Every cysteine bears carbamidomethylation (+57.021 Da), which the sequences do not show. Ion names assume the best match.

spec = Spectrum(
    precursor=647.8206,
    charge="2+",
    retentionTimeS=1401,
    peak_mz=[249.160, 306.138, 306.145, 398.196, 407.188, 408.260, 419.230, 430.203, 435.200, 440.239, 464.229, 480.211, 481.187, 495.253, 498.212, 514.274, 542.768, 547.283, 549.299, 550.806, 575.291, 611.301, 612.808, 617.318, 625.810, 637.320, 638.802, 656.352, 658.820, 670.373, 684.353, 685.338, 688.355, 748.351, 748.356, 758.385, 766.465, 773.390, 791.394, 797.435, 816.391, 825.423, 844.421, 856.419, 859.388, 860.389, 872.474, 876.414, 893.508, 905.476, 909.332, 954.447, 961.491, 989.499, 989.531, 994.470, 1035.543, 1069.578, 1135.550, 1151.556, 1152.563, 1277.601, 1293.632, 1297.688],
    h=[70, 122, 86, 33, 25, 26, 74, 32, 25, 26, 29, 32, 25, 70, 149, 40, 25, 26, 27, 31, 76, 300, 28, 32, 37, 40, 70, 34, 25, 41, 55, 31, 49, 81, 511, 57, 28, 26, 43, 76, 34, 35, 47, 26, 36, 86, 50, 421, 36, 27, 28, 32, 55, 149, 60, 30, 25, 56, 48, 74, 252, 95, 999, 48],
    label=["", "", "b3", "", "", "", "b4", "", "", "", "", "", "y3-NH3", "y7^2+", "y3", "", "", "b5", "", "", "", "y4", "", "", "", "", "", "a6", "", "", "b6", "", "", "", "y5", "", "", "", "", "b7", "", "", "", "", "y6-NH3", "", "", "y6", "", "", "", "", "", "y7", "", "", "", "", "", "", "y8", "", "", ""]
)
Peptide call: AAYLQHLCYR (99%)
Precursor error: -1.7 ppm | Matched intensity: 42% | Bonds covered: 6 of 9 | Measured neutral mass: 1293.627 Da

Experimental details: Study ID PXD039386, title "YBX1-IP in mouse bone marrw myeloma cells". The sample was prepared from Mus musculus. Experimental condition: material: bone marrow myeloma cells; treatment: immunoprecipitation with anti-YBX1 antibody; extract: YBX1 immunoprecipitate, in-gel trypsin digest. Digestion: trypsin. Instrument: Q Exactive HF (fragmentation by CID).